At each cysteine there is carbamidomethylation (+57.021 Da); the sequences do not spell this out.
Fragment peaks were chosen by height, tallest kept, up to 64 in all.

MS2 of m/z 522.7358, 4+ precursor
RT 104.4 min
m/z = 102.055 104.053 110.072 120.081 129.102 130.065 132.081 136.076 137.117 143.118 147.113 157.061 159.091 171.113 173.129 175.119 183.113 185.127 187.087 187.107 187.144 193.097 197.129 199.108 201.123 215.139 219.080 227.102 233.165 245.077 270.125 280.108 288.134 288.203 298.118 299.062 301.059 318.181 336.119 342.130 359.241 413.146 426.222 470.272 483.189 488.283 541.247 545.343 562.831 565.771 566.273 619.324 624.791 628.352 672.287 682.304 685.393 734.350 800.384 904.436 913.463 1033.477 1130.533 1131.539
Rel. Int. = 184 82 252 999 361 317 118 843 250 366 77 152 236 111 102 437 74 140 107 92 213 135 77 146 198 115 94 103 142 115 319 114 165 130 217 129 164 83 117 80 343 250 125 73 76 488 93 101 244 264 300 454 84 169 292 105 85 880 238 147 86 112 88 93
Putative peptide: FGYDEIDN(+0.98)GYLKMDNHR, confident
Bonds covered: 9 of 16 | Taxon: Homo sapiens | Measured neutral mass: 2086.914 Da | Order not fixed by the main ion series: F1-D4, E5-I6, N8-Y10, N15-H16
What each peak is:
mz,ion
120.081,imm F
136.076,imm Y
175.119,y1+
672.287,y5+
110.072,imm H
800.384,y6+
102.055,imm E
426.222,y3+
336.119,int(GYD)
187.087,b2-H2O+
682.304,y11++
541.247,y4+
913.463,y7+
624.791,y10++
104.053,imm M
483.189,b4+

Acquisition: Taxon: Homo sapiens. Conditions of this sample: material: breast tumour tissue (FFPE) spiked with super-SILAC mix. enzyme=trypsin. Ions fragmented via HCD.